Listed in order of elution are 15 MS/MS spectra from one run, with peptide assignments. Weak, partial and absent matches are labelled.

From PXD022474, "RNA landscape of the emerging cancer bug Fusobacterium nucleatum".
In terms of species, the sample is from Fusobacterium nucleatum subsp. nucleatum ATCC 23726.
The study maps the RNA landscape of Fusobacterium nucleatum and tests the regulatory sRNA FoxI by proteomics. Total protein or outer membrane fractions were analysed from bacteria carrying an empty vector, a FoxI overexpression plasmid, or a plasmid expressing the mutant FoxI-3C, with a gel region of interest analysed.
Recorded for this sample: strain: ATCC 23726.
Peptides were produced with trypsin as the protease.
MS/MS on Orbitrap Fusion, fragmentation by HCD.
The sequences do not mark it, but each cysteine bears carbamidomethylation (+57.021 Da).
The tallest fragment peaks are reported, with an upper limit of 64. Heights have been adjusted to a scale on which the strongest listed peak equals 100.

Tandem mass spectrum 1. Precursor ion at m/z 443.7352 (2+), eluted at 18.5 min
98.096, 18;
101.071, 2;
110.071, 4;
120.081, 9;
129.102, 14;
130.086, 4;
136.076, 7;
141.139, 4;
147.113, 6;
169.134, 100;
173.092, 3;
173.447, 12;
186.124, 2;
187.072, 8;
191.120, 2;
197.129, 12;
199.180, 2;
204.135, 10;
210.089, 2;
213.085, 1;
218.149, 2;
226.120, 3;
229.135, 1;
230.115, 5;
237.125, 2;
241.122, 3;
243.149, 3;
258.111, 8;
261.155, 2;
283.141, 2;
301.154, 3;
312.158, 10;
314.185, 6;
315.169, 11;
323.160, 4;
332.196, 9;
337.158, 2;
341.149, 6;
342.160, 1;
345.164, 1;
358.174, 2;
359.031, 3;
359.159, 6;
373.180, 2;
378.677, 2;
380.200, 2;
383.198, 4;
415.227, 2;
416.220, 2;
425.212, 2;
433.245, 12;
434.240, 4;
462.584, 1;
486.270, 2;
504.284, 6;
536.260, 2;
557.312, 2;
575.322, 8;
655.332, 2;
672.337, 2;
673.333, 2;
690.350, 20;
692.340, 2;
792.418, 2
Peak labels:
101.071 imm(Q)
129.102 y1-H2O
130.086 y1-NH3
147.113 y1
169.134 a2
173.092 int. AT
186.124 y2-H2O
187.072 int. DA
197.129 b2
204.135 y2
230.115 int. TQ
258.111 int. DAA
283.141 int. ATQ-H2O
301.154 int. ATQ
312.158 b3
314.185 y3-H2O
315.169 y3-NH3
332.196 y3
337.158 y7-NH3^2
358.174 int. ATQG
359.159 int. DAAT
383.198 b4
415.227 y4-H2O
416.220 y4-NH3
433.245 y4
486.270 y5-H2O
504.284 y5
557.312 y6-H2O
575.322 y6
672.337 y7-H2O
673.333 y7-NH3
690.350 y7
Sequence: [Delta:H(2)C(2)]-AVDAATQGK (prob. 85%)
Share of listed intensity explained: 72%

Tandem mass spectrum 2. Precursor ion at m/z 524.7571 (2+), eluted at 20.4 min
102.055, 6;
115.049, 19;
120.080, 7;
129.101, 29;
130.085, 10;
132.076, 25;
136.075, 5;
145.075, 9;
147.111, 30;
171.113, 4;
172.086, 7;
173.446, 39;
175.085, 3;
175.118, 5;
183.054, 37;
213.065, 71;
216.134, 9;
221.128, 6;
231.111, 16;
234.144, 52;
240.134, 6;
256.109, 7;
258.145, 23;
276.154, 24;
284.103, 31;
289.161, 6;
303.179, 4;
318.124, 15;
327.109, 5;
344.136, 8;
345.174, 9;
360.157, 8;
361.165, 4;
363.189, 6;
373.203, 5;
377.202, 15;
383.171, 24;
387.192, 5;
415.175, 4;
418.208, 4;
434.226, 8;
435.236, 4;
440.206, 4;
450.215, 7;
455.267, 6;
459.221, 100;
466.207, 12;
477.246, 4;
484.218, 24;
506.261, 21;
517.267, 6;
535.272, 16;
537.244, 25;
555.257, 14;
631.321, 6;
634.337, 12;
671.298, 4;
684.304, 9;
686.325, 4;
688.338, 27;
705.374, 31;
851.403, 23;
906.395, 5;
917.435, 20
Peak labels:
102.055 imm(E)
129.101 y1-H2O
130.085 y1-NH3
147.111 y1
216.134 y2-H2O
234.144 y2
327.109 b2-NH3
344.136 b2
345.174 y3-H2O
363.189 y3
415.175 b3
434.226 y4
517.267 y5-H2O
535.272 y5
634.337 y6
686.325 b6
688.338 y7-NH3
705.374 y7
Sequence: [Carbamyl]-NWAVTAESK (prob. 85%)
Share of listed intensity explained: 28%

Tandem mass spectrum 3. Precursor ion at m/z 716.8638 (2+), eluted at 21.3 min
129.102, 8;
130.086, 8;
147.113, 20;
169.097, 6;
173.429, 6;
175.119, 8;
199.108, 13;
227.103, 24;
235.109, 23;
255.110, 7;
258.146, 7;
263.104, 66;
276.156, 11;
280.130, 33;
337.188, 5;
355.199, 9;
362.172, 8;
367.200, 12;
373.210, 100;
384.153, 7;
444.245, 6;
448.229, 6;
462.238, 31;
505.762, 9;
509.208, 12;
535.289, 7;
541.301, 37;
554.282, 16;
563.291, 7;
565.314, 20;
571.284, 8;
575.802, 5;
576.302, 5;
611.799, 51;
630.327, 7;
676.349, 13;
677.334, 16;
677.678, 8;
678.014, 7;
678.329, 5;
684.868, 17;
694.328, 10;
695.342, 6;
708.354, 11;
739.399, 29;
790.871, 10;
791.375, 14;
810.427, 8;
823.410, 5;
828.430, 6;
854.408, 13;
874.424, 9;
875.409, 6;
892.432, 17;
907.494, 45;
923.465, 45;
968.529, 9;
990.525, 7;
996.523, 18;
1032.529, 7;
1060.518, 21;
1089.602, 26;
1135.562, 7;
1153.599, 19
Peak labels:
129.102 y1-H2O
130.086 y1-NH3
147.113 y1
169.097 int. PA
199.108 int. PT
227.103 int. PE
258.146 y2-H2O
263.104 b2-NH3
276.156 y2
280.130 b2
355.199 y3-H2O
362.172 b3-NH3
367.200 int. PAPT
373.210 y3
444.245 y4
462.238 b4-CH4SO
509.208 b4-NH3
535.289 int. PAPTPA
541.301 y5
630.327 b6-CH4SO
684.868 precursor-CH4SO^2
694.328 b6
708.354 precursor-NH3^2
739.399 y7
791.375 b7
810.427 y8
828.430 b8-CH4SO
874.424 b8-H2O
875.409 b8-NH3
892.432 b8
907.494 y9
990.525 y10-CH4SO
996.523 b10-CH4SO
1060.518 b10
1089.602 y11-CH4SO
1135.562 y11-H2O
1153.599 y11
Sequence: KEVM[Oxidation]PAPTPAPEK with a sodium ion in place of a proton (+21.982 Da); the site is not settled (prob. 90%)

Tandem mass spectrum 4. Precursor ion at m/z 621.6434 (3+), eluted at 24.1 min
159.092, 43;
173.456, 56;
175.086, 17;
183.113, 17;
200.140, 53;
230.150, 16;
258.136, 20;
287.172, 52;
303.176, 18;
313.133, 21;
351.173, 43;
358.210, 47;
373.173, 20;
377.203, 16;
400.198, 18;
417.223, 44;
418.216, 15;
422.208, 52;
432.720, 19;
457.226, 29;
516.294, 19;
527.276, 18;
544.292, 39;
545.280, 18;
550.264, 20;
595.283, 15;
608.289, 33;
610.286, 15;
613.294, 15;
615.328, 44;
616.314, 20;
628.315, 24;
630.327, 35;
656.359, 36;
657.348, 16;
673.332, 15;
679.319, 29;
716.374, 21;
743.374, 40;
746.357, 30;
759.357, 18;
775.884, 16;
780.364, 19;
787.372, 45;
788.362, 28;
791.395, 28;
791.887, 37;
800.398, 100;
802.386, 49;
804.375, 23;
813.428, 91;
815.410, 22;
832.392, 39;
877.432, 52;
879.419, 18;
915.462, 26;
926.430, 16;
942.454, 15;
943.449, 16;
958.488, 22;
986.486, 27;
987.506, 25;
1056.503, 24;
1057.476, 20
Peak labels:
159.092 imm(W)
183.113 b2-NH3
200.140 b2
230.150 y2-CH4SO
287.172 y3-CH4SO
351.173 y3
358.210 y4-CH4SO
422.208 y4
595.283 y10-H2O^2
608.289 y5
615.328 y6-CH4SO
628.315 b10^2
656.359 b5
673.332 y11-H2O^2
679.319 y6
716.374 y7-CH4SO
780.364 y7
800.398 y13-CH4SO^2
813.428 y8-CH4SO
832.392 y13^2
877.432 y8
986.486 b7
Sequence: AKNWRW[Oxidation]QPTAWAGM[Oxidation]K (prob. 60%) or AKNW[Oxidation]RWQPTAWAGM[Oxidation]K (prob. 10%)
Same sequence; the site is what is uncertain.

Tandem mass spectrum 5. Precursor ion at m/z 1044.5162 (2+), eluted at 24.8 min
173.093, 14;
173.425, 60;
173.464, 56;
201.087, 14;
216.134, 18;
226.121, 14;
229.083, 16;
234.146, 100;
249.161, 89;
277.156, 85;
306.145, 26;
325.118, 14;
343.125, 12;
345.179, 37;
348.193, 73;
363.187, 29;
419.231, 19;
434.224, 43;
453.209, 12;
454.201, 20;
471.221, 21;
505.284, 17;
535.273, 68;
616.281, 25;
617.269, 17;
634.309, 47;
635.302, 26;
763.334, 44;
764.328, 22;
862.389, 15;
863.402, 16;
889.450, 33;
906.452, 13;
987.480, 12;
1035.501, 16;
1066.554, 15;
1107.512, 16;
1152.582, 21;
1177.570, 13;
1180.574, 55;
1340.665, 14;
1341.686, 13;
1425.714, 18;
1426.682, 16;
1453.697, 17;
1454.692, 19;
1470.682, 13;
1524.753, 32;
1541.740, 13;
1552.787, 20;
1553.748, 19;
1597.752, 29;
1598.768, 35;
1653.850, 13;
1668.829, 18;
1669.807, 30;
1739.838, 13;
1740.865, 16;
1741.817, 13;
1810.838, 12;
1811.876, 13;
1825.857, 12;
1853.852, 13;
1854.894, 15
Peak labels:
173.093 int. AE-CO
201.087 int. AE
216.134 y2-H2O
234.146 y2
249.161 a2
277.156 b2
306.145 int. YAA
345.179 y3-H2O
348.193 b3
363.187 y3
419.231 b4
434.224 y4
862.389 y16-NH3^2
906.452 y17^2
1035.501 precursor-H2O^2
1152.582 a11
1180.574 b11
1453.697 y12-NH3
1454.692 y12-NH3 isotope
1470.682 y12
1541.740 y13
1598.768 y14
1669.807 y15
1811.876 y17
1854.894 b17
Sequence: LYAAAGAEYRNW[Trp->Kynurenin]AVNAESK (prob. 80%)

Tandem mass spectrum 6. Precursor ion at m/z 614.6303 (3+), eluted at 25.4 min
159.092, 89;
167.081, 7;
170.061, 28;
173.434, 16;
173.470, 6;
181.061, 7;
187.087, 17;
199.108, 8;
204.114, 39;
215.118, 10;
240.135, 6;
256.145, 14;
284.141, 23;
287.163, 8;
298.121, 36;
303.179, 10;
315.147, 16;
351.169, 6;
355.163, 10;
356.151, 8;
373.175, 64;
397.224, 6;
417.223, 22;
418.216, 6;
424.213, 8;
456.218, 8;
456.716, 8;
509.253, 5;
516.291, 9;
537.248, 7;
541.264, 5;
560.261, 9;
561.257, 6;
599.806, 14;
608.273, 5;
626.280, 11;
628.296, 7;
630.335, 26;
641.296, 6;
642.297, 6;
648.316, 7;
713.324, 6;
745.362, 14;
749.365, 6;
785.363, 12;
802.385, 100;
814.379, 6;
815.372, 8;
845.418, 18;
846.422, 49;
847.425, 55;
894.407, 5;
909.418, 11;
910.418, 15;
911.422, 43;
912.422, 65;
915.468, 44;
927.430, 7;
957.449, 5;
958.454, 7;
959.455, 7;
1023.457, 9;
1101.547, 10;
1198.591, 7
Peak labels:
159.092 imm(W)
187.087 b3^2
215.118 y2-NH3
240.135 b2-H2O
256.145 int. PW-CO
284.141 int. PW
303.179 y3
355.163 b3-H2O
356.151 b3-NH3
373.175 b3
397.224 int. PWL
417.223 y4
516.291 y5
599.806 y11^2
626.280 b6-H2O
630.335 y6
745.362 y7
785.363 y8-NH3
802.385 y8
909.418 b8-H2O
915.468 y9
927.430 b8
1101.547 y10
1198.591 y11
Sequence: KEDP[Oxidation]ASPWLGDNVNAGR (prob. 35%) or KEDPASPW[Oxidation]LGDNVNAGR (prob. 20%) or KEDPASP[Oxidation]WLGDNVNAGR (prob. 10%)
Same sequence; the site is what is uncertain.

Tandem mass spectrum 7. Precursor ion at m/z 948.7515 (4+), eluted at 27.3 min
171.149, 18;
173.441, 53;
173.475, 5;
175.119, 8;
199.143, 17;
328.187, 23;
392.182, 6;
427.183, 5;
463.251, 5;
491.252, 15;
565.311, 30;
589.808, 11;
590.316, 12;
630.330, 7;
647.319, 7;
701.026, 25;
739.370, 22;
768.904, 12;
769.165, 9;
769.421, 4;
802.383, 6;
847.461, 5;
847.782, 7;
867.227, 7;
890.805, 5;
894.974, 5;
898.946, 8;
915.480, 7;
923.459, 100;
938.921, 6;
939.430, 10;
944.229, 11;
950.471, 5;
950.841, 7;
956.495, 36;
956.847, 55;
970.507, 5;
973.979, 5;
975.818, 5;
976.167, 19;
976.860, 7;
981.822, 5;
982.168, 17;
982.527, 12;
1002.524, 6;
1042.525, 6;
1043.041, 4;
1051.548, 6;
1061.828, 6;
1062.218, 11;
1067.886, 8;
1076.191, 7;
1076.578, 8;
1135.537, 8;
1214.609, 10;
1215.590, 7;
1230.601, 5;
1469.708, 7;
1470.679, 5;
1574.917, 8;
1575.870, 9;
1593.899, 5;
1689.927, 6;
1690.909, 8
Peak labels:
171.149 a2
175.119 y1
199.143 b2
328.187 b3
392.182 int. VEY
491.252 b4
565.311 y4
590.316 b5
701.026 y18^3
739.370 y12^2
847.461 b7
923.459 y8
1042.525 y18-NH3^2
1135.537 y10
1574.917 b13
1689.927 b14
Sequence: VVEYVEKPVIVYRDREVAPAWRPN[Deamidated]GSVDVQYR isolated at M+2 (prob. 90%)
Share of listed intensity explained: 39%

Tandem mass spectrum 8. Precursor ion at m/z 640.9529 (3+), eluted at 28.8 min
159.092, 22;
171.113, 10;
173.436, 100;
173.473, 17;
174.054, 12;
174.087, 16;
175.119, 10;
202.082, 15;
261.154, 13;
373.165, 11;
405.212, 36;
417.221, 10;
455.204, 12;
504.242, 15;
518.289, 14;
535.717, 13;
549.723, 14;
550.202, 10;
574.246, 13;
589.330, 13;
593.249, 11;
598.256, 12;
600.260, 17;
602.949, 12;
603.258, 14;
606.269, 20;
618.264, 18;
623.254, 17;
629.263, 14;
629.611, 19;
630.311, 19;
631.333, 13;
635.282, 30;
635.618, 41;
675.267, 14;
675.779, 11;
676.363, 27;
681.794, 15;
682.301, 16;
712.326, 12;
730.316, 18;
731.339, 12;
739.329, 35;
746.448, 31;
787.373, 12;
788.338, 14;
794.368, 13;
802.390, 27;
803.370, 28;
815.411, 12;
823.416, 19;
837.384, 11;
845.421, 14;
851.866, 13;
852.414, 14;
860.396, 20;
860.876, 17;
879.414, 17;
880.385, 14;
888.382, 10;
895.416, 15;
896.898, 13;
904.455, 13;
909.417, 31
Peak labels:
159.092 imm(W)
174.087 a2
202.082 b2
261.154 y3
405.212 y5
518.289 y6
589.330 y7
623.254 b10^2
629.263 b6-NH3
635.282 precursor-NH3^3
635.618 precursor-NH3^3 isotope
676.363 y8
681.794 y13^2
682.301 y13^2 isotope
730.316 y14-H2O^2
739.329 y14^2
794.368 y15-H2O^2
803.370 y15^2
823.416 y9
851.866 y16-NH3^2
860.396 y16^2
Sequence: NSNKDSEVWFSAIGSGGK with a calcium ion in place of two protons (+37.947 Da); the site is not settled (prob. 90%)

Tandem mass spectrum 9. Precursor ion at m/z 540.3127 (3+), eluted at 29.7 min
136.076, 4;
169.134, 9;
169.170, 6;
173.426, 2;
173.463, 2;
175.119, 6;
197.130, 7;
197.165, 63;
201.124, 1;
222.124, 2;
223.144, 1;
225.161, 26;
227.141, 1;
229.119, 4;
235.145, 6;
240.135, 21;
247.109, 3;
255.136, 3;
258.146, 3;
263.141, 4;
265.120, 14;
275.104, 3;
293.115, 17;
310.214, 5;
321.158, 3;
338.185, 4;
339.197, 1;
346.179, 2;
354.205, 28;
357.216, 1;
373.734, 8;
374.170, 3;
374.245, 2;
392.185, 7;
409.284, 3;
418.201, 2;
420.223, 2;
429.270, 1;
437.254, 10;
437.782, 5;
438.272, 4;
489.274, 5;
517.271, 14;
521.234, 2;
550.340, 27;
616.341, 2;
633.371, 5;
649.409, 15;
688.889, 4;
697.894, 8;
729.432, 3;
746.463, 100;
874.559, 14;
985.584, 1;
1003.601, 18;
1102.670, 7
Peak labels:
136.076 imm(Y)
169.134 int. PV-CO
175.119 y1
197.130 int. PV
197.165 a2
201.124 int. VE-CO
225.161 b2
229.119 int. VE
235.145 int. YV-CO
240.135 int. EK-H2O
258.146 int. EK
263.141 int. YV
265.120 int. EY-CO
275.104 int. EY-H2O
293.115 int. EY
310.214 int. PVI
321.158 y2-NH3
338.185 y2
354.205 b3
357.216 int. VEK
373.734 y6^2
392.185 int. VEY
409.284 int. PVIV
420.223 y3-NH3
429.270 y7-NH3^2
437.254 y3
437.782 y7^2
489.274 a4
517.271 b4
550.340 y4
616.341 b5
633.371 y10^2
649.409 y5
688.889 y11-H2O^2
697.894 y11^2
729.432 y6-NH3
746.463 y6
874.559 y7
985.584 y8-H2O
1003.601 y8
1102.670 y9
Sequence: [Delta:H(2)C(2)]-VVEYVEKPVIVYR (prob. 90%)
Share of listed intensity explained: 93%

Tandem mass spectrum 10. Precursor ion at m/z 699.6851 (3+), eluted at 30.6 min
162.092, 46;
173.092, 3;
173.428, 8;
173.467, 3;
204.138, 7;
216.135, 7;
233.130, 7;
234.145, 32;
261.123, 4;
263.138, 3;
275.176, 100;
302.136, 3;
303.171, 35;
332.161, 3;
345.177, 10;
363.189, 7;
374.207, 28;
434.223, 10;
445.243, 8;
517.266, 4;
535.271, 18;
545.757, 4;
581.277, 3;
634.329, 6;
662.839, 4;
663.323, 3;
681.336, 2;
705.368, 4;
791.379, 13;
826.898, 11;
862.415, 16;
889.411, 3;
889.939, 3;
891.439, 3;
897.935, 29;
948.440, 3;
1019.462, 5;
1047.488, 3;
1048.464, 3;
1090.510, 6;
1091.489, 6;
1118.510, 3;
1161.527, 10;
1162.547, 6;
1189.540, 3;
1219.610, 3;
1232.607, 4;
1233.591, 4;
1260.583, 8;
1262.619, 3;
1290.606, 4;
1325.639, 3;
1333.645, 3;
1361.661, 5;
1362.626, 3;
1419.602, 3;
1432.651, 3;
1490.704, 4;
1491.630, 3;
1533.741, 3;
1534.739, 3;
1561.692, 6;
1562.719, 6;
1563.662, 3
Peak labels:
173.092 y3-H2O^2
216.135 y2-H2O
234.145 y2
275.176 a2
302.136 int. TAE
303.171 b2
345.177 y3-H2O
363.189 y3
374.207 b3
434.223 y4
445.243 b4
517.266 y5-H2O
535.271 y5
634.329 y6
662.839 y11^2
705.368 y7
791.379 y14^2
826.898 y15^2
862.415 y16^2
897.935 y17^2
Sequence: [Delta:H(2)C(2)]-LYAAAGAEYRNWAVTAESK (prob. 85%)
Share of listed intensity explained: 61%

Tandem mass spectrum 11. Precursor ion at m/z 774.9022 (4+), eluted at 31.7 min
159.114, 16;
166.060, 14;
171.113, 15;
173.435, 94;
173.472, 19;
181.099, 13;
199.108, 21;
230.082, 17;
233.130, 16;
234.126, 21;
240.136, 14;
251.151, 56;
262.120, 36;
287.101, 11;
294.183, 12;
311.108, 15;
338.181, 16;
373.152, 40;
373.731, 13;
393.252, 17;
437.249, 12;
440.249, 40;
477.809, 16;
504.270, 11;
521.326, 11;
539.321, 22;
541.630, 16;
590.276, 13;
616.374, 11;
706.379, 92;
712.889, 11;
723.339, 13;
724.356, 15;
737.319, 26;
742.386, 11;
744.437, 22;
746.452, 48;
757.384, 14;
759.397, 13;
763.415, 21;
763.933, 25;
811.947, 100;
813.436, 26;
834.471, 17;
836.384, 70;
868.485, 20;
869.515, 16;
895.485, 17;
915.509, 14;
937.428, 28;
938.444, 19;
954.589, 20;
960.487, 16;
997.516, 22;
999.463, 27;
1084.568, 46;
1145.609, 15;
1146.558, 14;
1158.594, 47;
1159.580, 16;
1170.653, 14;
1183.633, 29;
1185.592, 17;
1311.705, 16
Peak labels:
251.151 b2
338.181 b3
437.249 b4
477.809 y8^2
521.326 y9^2
590.276 b11^2
616.374 y5
723.339 b7
763.933 y13^2
937.428 b9
954.589 y8
1170.653 y10
Sequence: LHSVNN[Deamidated]GVDLEEFDKDIESPIKLNLEK (prob. 75%) or LHSVN[Deamidated]NGVDLEEFDKDIESPIKLNLEK (prob. 15%)
Same sequence; the site is what is uncertain.

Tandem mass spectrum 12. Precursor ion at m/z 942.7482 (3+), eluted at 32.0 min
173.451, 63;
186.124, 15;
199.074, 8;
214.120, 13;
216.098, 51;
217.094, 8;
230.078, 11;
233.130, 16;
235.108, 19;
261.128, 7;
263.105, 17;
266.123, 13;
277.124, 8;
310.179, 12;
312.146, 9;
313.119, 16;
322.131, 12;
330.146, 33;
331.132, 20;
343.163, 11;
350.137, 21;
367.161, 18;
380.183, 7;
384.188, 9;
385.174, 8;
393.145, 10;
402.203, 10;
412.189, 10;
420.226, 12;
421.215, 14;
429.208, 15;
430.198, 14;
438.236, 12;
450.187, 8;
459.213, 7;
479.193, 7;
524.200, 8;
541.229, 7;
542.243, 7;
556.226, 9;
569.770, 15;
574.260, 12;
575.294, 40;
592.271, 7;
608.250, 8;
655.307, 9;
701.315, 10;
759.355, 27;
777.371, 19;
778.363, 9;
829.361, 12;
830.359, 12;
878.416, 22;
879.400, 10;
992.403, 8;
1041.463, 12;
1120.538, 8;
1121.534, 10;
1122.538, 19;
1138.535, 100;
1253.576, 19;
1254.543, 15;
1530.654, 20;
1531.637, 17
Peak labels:
186.124 int. NV-CO
199.074 b2-NH3
214.120 int. NV
216.098 b2
235.108 int. SF
263.105 int. FD
310.179 y2
313.119 b3-NH3
330.146 b3
343.163 int. NVE
350.137 int. SFD
412.189 b4-NH3
420.226 y3-H2O
421.215 y3-NH3
429.208 b4
438.236 y3
541.229 b5-NH3
569.770 y8^2
575.294 y4
777.371 y5
829.361 int. PYTW[Oxidation]HQ
830.359 y13^2
878.416 y6
1138.535 y8
1253.576 y9
1530.654 y12
Sequence: TNNVELSFDFEGGYDPYTW[Oxidation]HQYK (prob. 90%)
Share of listed intensity explained: 54%

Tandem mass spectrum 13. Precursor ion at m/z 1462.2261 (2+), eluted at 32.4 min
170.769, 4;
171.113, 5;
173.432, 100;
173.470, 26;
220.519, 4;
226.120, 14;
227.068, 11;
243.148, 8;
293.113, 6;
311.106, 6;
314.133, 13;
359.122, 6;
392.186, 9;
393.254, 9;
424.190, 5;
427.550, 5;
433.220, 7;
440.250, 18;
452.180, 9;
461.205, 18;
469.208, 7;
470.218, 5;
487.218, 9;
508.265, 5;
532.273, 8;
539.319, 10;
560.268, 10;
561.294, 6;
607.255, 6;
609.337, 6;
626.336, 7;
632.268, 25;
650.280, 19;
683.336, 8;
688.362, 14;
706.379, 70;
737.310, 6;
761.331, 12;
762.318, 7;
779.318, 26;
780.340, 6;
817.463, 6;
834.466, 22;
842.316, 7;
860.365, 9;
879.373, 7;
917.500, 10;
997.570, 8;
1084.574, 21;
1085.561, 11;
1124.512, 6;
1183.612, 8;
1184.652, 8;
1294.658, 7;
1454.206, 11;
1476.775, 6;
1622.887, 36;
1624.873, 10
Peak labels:
227.068 b2-H2O
314.133 int. PTD
359.122 b3
392.186 int. YEV
393.254 y3
424.190 int. YM[Oxidation]L
440.250 int. PTLQ
461.205 int. PTDF
469.208 b4-H2O
487.218 b4
539.319 int. PTLQV
632.268 b5-H2O
650.280 b5
688.362 y6-H2O
706.379 y6
779.318 b6
834.466 y7
860.365 b7-H2O
1084.574 y9
1294.658 y11-NH3
1622.887 y14
Sequence: [Acetyl]-DSNKYEVYM[Oxidation]LPTLQVSYKPTDFVK (prob. 40%)

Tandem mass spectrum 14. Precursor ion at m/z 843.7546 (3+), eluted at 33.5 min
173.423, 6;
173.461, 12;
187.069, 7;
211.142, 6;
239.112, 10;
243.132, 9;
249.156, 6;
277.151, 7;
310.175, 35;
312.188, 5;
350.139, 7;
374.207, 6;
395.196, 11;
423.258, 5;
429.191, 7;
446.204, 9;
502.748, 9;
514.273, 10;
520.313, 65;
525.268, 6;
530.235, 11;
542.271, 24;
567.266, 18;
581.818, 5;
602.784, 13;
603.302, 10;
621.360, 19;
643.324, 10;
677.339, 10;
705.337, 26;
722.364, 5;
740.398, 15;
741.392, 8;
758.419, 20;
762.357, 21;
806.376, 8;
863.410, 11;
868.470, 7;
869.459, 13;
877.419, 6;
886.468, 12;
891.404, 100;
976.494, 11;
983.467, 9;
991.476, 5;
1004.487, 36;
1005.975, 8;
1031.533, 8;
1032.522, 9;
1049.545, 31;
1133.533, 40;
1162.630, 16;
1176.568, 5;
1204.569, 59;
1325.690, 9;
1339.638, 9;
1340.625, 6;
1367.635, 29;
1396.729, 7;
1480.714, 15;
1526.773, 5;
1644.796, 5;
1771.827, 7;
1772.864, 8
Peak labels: nothing assigned
Sequence: not identified

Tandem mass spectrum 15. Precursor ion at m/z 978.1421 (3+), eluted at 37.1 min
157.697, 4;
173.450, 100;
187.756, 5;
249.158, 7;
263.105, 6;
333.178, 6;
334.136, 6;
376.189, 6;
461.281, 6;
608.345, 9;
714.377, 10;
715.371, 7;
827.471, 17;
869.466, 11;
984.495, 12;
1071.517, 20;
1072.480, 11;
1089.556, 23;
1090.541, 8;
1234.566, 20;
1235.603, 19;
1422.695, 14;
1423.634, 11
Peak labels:
263.105 int. FD
333.178 y3
376.189 int. LFD
461.281 y4
608.345 y5
714.377 b7
827.471 b8
869.466 y7
984.495 y8
1071.517 y9
1089.556 b10
1234.566 y10
1422.695 b13
Sequence: KQAEASVLFDFADYIYSN[Deamidated]NFFKADK (prob. 70%) or KQAEASVLFDFADYIYSNN[Deamidated]FFKADK (prob. 20%)
Same sequence; the site is what is uncertain.